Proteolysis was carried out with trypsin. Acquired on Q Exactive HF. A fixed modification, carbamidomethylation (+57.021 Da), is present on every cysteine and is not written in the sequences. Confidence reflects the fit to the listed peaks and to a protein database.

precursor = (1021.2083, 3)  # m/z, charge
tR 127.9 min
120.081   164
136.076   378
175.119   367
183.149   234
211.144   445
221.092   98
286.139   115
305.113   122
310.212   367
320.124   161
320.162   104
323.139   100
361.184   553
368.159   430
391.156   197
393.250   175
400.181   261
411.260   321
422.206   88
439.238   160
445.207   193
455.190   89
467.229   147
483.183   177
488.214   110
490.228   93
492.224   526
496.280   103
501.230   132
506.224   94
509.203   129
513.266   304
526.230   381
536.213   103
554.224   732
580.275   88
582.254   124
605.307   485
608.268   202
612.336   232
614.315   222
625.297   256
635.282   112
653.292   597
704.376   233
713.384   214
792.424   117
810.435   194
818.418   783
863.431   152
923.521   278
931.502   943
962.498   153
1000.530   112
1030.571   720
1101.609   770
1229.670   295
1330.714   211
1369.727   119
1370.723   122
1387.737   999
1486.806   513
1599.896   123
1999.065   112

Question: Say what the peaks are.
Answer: 1387.74 -> y13, 931.50 -> y8, 818.42 -> y7, 1101.61 -> y10, 554.22 -> b5, 1030.57 -> y9, 653.29 -> b6, 361.18 -> y3, 492.22 -> y4, 1486.81 -> y14, 605.31 -> y5, 211.14 -> int(PL), 368.16 -> int(FGY), 526.23 -> a5, 136.08 -> immonium Y, 175.12 -> y1, 310.21 -> int(VPL), 411.26 -> int(PLVT), 513.27 -> int(PSSQI), 1229.67 -> y11, 400.18 -> int(PSSQ), 625.30 -> a6, 183.15 -> int(PL-28), 704.38 -> y6, 612.34 -> int(PSSQIV), 1330.71 -> y12, 120.08 -> immonium F, 320.12 -> int(DFG), 962.50 -> b9, 863.43 -> b8, 467.23 -> int(FGYV), 1599.90 -> y15, 1370.72 -> y13-18 13C, 1369.73 -> y13-18, 286.14 -> int(TPS), 635.28 -> b6-18, 1999.07 -> y19, 320.16 -> int(GYV), 536.21 -> b5-18, 221.09 -> int(GY)

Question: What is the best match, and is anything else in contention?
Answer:
  ADFGYVPLVTPSSQIVGTQAVLNVLMGER (prob. 0.99)

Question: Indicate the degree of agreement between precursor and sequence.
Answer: The calculated m/z is 1021.2057, so the error is +2.5 ppm.

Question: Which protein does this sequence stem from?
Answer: Pyruvate carboxylase subunit B (pycB, A0AAI8MM39), residues 327 to 355; it is shared, with other genes numbering 1.

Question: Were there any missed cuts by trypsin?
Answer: None.

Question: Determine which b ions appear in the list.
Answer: b5, b6, b8 and b9.